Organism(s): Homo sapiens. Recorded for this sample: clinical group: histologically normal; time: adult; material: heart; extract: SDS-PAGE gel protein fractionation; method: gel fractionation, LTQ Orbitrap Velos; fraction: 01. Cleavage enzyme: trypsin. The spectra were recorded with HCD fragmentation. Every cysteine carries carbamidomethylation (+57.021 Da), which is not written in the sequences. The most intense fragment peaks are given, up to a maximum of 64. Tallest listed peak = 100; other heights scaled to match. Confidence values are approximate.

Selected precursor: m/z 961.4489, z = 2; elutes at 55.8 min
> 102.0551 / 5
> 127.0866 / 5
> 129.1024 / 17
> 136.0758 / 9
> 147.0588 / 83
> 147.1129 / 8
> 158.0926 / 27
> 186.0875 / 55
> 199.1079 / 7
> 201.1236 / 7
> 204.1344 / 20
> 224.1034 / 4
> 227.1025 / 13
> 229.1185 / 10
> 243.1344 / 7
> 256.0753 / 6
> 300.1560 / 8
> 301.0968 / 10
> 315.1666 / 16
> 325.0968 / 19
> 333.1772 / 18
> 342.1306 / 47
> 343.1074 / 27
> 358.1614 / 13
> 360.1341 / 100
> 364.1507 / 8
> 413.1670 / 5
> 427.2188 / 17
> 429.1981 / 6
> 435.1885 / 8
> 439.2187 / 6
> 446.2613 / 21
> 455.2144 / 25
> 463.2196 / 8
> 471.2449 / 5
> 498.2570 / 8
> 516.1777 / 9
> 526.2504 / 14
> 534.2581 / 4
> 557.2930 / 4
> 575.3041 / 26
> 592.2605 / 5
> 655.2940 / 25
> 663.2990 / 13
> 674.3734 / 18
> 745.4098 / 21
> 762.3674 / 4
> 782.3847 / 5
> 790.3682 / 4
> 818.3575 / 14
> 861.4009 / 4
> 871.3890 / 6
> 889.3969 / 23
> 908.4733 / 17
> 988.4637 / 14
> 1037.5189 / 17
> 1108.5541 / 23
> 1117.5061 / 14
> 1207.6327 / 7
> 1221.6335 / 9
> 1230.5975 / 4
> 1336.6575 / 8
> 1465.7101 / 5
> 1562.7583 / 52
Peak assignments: 102.0551 (imm. E); 129.1024 (y1-H2O); 136.0758 (imm. Y); 147.1129 (y1); 199.1079 (internal PE-CO); 201.1236 (internal DI-CO); 204.1344 (y2); 227.1025 (internal PE); 229.1185 (internal DI); 243.1344 (internal EI); 300.1560 (internal DIA); 315.1666 (y3-H2O); 333.1772 (y3); 342.1306 (internal PED); 343.1074 (b3-NH3); 358.1614 (internal EDI); 360.1341 (b3); 364.1507 (internal AEY); 429.1981 (internal EDIA); 435.1885 (internal AEYA); 446.2613 (y4); 455.2144 (internal PEDI); 463.2196 (internal EYAV); 471.2449 (internal VEIE); 526.2504 (internal PEDIA); 557.2930 (y5-H2O); 575.3041 (y5); 655.2940 (internal PEDIAE); 674.3734 (y6); 745.4098 (y7); 908.4733 (y8); 1037.5189 (y9); 1108.5541 (y10); 1221.6335 (y11); 1336.6575 (y12); 1465.7101 (y13); 1562.7583 (y14)
Rank 1: (+43.01)-NAMPEDIAEYAVEIEGK [99%]
Mods: carbamylation on the N-terminus | Theoretical neutral mass: 1920.8775 Da | Mass error: +3.0 ppm | Share of listed intensity explained: 64% | Cleavages seen: 14 of 16 | Precursor neutral mass: 1920.883 Da